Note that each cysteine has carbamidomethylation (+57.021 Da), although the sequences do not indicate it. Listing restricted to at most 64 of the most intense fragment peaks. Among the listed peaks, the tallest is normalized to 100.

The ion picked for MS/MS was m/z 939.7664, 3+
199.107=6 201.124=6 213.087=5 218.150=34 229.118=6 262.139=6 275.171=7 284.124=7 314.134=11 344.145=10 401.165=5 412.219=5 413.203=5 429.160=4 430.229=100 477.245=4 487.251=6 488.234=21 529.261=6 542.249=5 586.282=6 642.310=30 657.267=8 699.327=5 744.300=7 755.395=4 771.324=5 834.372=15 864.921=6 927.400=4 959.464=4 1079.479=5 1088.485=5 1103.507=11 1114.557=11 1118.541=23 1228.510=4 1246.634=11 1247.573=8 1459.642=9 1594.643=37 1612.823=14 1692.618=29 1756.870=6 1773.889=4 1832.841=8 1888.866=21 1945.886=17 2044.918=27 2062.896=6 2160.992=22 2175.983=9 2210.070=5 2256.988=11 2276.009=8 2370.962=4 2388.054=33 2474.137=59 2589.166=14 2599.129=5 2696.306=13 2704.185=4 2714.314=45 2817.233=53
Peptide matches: unidentified
Measured neutral mass: 2816.277 Da

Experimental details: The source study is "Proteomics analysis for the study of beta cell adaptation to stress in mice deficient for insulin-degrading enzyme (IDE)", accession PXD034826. This sample is of Mus musculus origin. Sample conditions: strain: NOD; material: pancreatic islets. The proteins had been digested by trypsin. The mass spectrometer used for acquisition was timsTOF. Processing: isotope clusters collapsed and converted to charge 1; other peaks left as measured.